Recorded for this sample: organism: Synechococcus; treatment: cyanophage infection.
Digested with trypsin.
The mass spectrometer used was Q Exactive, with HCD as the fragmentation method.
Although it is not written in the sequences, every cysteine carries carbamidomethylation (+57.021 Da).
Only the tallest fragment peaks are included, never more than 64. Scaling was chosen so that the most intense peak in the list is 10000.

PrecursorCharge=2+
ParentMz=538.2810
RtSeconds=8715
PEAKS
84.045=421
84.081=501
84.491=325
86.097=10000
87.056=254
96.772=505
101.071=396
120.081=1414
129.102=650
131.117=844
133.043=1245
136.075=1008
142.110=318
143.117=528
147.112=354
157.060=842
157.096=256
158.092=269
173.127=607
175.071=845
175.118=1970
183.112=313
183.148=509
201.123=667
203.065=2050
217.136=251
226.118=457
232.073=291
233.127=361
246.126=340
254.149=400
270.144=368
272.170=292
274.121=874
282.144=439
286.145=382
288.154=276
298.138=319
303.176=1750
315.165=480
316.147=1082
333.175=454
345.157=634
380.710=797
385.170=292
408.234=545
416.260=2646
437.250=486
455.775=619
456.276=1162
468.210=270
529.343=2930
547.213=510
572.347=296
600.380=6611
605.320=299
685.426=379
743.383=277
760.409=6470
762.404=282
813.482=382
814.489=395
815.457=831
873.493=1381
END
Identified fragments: 86.097 imm L/I, 600.380 y5, 760.409 y6, 529.343 y4, 416.260 y3, 203.065 b2, 175.118 y1, 303.176 y2, 873.493 y7, 133.043 imm C(cam), 316.147 b3, 274.121 int. LC, 175.071 a2, 380.710 y6²⁺, 345.157 int. LCA, 547.213 b5, 437.250 y7²⁺, 84.045 imm Q-NH3, 101.071 imm Q, 246.126 int. LC-CO, 298.138 b3-H2O, 232.073 int. CA, 743.383 y6-NH3, 288.154 a3, 158.092 y1-NH3
Assignment: SDLCALIQR
Assignment confidence: almost certain, 99%
Theoretical neutral mass: 1074.5492 Da | Precursor mass error: -1.6 ppm | Residues whose order the peaks leave open: S1-D2